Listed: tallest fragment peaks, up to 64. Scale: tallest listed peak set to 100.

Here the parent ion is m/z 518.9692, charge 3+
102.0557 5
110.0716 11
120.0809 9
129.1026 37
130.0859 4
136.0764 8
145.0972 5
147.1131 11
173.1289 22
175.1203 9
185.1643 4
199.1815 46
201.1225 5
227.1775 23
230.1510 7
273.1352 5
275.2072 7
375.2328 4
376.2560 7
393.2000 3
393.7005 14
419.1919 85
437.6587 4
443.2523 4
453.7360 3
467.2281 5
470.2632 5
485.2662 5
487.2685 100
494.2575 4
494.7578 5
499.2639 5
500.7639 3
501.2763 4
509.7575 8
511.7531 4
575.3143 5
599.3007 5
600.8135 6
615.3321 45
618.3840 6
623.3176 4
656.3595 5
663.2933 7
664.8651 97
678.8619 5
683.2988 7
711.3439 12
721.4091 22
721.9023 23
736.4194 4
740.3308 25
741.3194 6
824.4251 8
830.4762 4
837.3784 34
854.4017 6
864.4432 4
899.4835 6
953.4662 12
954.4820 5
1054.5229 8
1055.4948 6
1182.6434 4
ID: ILVGGREPDIETKK
Match probability: 0.99
Cleavages seen: 8 of 13 | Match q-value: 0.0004 | Protein's organism: Acididesulfobacillus acetoxydans | Neutral mass: 1553.886 Da
Annotation:
- 664.8651: y12++
- 199.1815: a2
- 615.3321: y11++
- 129.1026: y1-H2O
- 227.1775: b2
- 721.4091: y13++
- 147.1131: y1
- 376.2560: y3
- 275.2072: y2
- 618.3840: y5
- 102.0557: Imm-E
- 656.3595: y12-NH3++
- 130.0859: y1-NH3
- 830.4762: y7

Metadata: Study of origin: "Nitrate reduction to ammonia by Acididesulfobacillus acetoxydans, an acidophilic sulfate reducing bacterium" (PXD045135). The sample was obtained from Acididesulfobacillus acetoxydans. Experimental condition: strain: DSM 29876; material: cells; medium: anoxic basal medium with glycerol and yeast extract; time: mid-exponential phase; treatment: sulfate as electron acceptor (20 mM sulfate). The proteins underwent trypsin digestion. The instrument in this experiment was Orbitrap Exploris 480; ions were fragmented by HCD.